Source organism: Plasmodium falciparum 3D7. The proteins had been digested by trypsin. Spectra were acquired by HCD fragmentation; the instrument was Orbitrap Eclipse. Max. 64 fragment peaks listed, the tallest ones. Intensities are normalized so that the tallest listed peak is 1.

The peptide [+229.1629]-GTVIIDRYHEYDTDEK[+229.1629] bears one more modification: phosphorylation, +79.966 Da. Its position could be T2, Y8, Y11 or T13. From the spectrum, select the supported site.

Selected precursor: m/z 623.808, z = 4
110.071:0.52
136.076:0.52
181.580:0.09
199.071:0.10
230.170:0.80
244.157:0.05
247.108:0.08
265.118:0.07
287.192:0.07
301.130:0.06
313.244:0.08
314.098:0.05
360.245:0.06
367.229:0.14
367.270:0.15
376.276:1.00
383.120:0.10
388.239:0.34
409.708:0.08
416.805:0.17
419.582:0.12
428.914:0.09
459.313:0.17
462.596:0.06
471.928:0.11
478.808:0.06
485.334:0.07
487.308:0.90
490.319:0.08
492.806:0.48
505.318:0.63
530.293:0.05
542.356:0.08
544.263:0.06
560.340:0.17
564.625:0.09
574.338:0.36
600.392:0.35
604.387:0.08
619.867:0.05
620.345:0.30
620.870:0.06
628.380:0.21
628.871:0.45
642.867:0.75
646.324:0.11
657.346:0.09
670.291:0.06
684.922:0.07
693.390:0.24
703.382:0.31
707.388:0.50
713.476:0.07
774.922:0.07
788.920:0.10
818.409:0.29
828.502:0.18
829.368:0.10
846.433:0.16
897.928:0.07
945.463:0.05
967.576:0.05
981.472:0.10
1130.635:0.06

Modification at T13 explains b12^3 at 564.625, b11^2 at 788.920 and b12^2 at 846.433; modification at Y11 does not. Fits T13, not Y8: b8^2 at 574.338, b9^2 at 642.867 and b10^2 at 707.388. For b7^2 at 492.806, b9^2 at 642.867 and b10^2 at 707.388, T13 gives a match and placement on T2 gives none. It sits on T13: [+229.1629]-GTVIIDRYHEYDT[+79.9663]DEK[+229.1629].

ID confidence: 0.99
Assignments:
ion	m/z
immonium H	110.071
immonium Y	136.076
intact tag	230.170
y2-18^2	244.157
b1	287.192
internal-YH	301.130
a2	360.245
y1	376.276
b2	388.239
y5-98^2	409.708
b9^3	428.914
a3	459.313
b10^3	471.928
b3	487.308
b7^2	492.806
y2	505.318
b12^3	564.625
b8^2	574.338
b4	600.392
y3	620.345
b9^2	642.867
y4-98	703.382
b10^2	707.388
b5	713.476
b11^2	788.920
y5-98	818.409
b6	828.502
b12^2	846.433
y12-98^2	897.928
b14-98^2	945.463
b7-17	967.576
y6-98	981.472
b8-17	1130.635